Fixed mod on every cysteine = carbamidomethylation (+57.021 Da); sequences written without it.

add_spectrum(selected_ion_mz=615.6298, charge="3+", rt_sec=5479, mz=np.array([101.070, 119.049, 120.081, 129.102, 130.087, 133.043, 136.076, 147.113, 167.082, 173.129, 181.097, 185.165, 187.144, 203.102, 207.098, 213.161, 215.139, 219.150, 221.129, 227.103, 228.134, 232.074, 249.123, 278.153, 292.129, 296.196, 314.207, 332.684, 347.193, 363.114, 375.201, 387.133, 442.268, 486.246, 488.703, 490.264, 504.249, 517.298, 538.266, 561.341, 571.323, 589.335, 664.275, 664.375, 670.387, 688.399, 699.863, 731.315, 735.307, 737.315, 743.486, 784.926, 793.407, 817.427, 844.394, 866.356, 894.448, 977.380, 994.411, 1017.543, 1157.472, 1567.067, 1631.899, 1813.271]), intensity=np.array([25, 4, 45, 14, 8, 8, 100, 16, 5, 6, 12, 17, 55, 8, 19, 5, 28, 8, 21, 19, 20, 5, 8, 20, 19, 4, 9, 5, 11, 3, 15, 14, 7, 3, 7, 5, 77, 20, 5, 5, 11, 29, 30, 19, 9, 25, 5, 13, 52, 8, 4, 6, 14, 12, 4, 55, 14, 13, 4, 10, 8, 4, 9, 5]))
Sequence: TLVQFVYQMACPEMK
Confidence: secure
PTMs: only the fixed ones
Monoisotopic mass: 1843.8671 Da
Share of listed intensity explained: 75%
Backbone bonds with an ion: 12 of 14
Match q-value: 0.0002
Protein: Cytosol aminopeptidase (S-Lap7, Q500X4)
Residues whose order the peaks leave open: T1-L2, P12-E13
Ion assignments: 147.113 = y1 +K, 278.153 = y2 +M, 504.249 = y4 +PE, 664.275 = y5 +C, 735.307 = y6 +A, 866.356 = y7 +M, 994.411 = y8 +Q, 1157.472 = y9 +Y, 215.139 = b2 +TL, 314.207 = b3 +V, 442.268 = b4 +Q, 589.335 = b5 +F, 688.399 = b6 +V, 129.102 = y1-H2O, 130.087 = y1-NH3, 977.380 = y8-NH3, 488.703 = y8-H2O++, 296.196 = b3-H2O, 571.323 = b5-H2O, 670.387 = b6-H2O, 187.144 = a2, 561.341 = a5, 185.165 = int LV-CO, 213.161 = int LV, 227.103 = int PE, 228.134 = int VQ, 232.074 = int AC, 292.129 = int YQ, 363.114 = int MAC, 375.201 = int VQF, 387.133 = int CPE, 538.266 = int QFVY, 101.070 = imm. Q, 120.081 = imm. F, 133.043 = imm. C(cam), 136.076 = imm. Y
Further peaks fit a co-eluting peptide: TFMDHVLKPSIEAVTEFGLAEK, 4+, precursor 616.32. Ions: 249.123 = b2, 347.193 = y3, 517.298 = y5, 731.315 = b6, 793.407 = y7

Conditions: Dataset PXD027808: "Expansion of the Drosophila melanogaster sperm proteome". The sample was prepared from Drosophila melanogaster. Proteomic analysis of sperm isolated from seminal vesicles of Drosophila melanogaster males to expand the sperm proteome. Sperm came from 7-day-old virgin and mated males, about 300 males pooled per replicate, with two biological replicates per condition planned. Sample details: strain: w1118; material: sperm from seminal vesicles; time: 7 days old; medium: cornmeal medium. Digestion protease: trypsin. Instrument: Q Exactive.